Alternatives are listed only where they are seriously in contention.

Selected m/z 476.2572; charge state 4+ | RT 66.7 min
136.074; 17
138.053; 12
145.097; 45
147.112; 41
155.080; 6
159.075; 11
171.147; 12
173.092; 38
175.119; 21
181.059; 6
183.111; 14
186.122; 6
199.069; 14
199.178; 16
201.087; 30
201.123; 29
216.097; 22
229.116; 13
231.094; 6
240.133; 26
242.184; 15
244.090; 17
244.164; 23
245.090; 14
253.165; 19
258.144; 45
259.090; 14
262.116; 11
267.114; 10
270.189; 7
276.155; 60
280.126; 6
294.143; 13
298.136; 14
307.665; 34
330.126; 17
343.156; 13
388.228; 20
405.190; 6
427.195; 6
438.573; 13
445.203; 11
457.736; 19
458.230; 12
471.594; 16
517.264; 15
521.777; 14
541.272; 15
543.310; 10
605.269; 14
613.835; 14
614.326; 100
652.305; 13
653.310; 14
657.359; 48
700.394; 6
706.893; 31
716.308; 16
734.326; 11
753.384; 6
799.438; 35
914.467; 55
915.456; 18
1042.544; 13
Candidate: FNEVVSALKDGKPEVNR [confident, 99%]
Chemical formula: C83H136N24O27; Calculated mass: 1901.0007 Da; Precursor mass error: -0.5 ppm; Matched intensity: 43%; Bond coverage: 11 of 16; Neutral mass: 1901.000 Da
Fragment matches: y1 = 175.119, int VSA-H2O = 240.133, b2-NH3 = 245.090, int VSA = 258.144, b2 = 262.116, y5++ = 307.665, y3 = 388.228, y12+++ = 438.573, y8++ = 457.736, y13+++ = 471.594, y4 = 517.264, y9++ = 521.777, y11++ = 613.835, y5 = 614.326, y12++ = 657.359, y13++ = 706.893, y7 = 799.438, y8 = 914.467, y9 = 1042.544

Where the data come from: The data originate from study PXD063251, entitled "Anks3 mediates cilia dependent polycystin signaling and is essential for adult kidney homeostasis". Sample organism: Mus musculus. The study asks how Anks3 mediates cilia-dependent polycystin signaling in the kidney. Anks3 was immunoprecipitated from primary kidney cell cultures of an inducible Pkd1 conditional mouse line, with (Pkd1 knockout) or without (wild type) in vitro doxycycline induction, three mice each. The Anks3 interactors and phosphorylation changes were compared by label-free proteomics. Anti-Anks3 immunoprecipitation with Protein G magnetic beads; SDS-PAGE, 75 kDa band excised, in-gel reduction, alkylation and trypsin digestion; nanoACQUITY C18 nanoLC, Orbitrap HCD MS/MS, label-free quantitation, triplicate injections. Experimental condition: strain: Pkd1 flox/flox; Pax8rtTA; TetOCre; material: primary kidney cell culture; extract: anti-Anks3 immunoprecipitate, 75 kDa gel band. Digestion was done with trypsin. The data come from Q Exactive Plus.